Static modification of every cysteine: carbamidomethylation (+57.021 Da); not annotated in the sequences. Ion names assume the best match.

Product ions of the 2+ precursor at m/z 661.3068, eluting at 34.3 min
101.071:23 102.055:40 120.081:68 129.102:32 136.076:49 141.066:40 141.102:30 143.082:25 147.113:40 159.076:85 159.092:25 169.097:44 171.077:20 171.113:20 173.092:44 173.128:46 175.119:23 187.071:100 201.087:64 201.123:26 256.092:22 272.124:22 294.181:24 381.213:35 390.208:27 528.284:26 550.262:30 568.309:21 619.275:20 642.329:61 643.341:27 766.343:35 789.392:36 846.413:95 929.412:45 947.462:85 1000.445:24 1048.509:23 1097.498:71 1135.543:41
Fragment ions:
- y1, 147.113
- y2, 294.181
- y3, 381.213
- y4, 528.284
- y5, 642.329
- y6, 789.392
- y7, 846.413
- y8, 947.462
- y9, 1048.509
- y10, 1135.543
- b2, 187.071
- y1-H2O, 129.102
- b3-H2O, 256.092
- a2, 159.076
- immonium E, 102.055
- immonium F, 120.081
ID: GESTTGFNFSFK
Confidence in the match: 99%
Error: +0.3 ppm
Explained intensity: 50%
Bond coverage: 10 of 11
Residues whose order the peaks leave open: G1-E2

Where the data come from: The analysed material came from Homo sapiens. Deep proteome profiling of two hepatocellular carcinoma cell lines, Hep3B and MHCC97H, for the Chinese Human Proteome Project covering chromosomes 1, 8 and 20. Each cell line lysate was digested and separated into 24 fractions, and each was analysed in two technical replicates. Sample conditions: run type: fraction series; strain: Hep3B; material: cells; health: hepatocellular carcinoma; method: Q Exactive, data-dependent LC-MS/MS; fraction: fraction 9. The spectra were recorded with HCD fragmentation.